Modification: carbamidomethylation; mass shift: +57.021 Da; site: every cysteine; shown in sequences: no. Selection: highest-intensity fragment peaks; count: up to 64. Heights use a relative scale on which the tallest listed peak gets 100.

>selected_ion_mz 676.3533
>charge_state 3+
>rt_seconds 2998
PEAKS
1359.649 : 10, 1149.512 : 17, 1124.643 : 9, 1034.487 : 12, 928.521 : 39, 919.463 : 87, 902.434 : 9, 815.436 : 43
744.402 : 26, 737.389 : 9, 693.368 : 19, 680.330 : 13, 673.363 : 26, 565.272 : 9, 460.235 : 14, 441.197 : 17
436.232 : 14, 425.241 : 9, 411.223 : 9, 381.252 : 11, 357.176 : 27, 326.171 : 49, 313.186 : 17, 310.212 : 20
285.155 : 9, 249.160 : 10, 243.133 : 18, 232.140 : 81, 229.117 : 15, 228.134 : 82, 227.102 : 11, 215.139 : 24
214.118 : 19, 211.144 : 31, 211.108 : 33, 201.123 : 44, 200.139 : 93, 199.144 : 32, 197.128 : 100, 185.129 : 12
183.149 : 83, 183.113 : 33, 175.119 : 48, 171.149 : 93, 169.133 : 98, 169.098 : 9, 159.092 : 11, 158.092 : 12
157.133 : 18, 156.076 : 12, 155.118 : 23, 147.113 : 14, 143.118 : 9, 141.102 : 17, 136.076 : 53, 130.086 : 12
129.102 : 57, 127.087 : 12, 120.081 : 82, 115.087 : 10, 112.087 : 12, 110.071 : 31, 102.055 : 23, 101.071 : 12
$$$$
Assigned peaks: 175.119 y1 | 436.232 y3 | 565.272 y4 | 693.368 y5 | 919.463 y7 | 460.235 y7 2+ | 1034.487 y8 | 1149.512 y9 | 1359.649 y11 | 680.330 y11 2+ | 199.144 b2 | 313.186 b3 | 158.092 y1-NH3 | 902.434 y7-NH3 | 171.149 a2 | 357.176 internal NLE | 441.197 internal PIDD | 102.055 imm E | 112.087 imm R-NH3 | 120.081 imm F
Top candidate: VVNLELPIDDPEKENFR, 0.99
Chemical formula: C90H143N23O30
Theoretical neutral mass: 2026.0371 Da
Cleavages seen: 10 of 16
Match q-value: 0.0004
Likely interfering peptide: DIPVIAAGGIVDGR, charge 2, m/z 676.88; its peaks: 229.117 b2 | 232.140 y2 | 326.171 b3 | 425.241 b4 | 673.363 y7 | 744.402 y8 | 815.436 y9 | 928.521 y10 | 1124.643 y12

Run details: Proteins were cut into peptides with trypsin. MS2 fragmentation method: HCD.